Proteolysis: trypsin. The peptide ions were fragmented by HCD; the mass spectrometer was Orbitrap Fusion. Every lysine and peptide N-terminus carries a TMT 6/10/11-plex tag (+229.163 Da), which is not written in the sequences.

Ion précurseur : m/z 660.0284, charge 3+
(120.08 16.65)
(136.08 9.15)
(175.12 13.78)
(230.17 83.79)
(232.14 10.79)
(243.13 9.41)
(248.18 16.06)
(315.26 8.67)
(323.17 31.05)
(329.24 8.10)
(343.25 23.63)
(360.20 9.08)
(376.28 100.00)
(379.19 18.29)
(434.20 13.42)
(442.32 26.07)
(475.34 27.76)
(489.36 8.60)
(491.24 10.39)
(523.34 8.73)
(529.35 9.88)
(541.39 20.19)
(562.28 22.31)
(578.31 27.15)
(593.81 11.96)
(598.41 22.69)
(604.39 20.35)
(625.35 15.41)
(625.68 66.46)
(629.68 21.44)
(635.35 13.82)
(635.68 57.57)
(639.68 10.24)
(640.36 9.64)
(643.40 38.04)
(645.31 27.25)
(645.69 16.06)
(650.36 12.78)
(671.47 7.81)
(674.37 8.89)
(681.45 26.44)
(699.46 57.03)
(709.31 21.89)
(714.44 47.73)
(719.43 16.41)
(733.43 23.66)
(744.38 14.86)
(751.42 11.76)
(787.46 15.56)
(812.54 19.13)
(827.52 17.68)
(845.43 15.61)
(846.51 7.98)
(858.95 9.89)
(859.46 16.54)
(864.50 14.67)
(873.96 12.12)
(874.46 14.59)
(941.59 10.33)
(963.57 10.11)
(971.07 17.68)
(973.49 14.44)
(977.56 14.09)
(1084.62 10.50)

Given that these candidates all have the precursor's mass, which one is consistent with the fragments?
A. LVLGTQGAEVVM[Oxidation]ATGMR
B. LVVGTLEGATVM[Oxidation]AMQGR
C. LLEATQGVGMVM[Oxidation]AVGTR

Candidate B: LVVGTLEGATVM[Oxidation]AMQGR.

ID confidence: 0.99
Explained peaks:
175.12: y1+
232.14: y2+
360.20: y3+
491.24: y4+
562.28: y5+
709.31: y6+
343.25: b1+
442.32: b2+
541.39: b3+
598.41: b4+
699.46: b5+
812.54: b6+
941.59: b7+
645.31: y6-CH4SO+
744.38: y7-CH4SO+
845.43: y8-CH4SO+
973.49: y10-CH4SO+
681.45: b5-H2O+
315.26: a1+
671.47: a5+
230.17: intact tag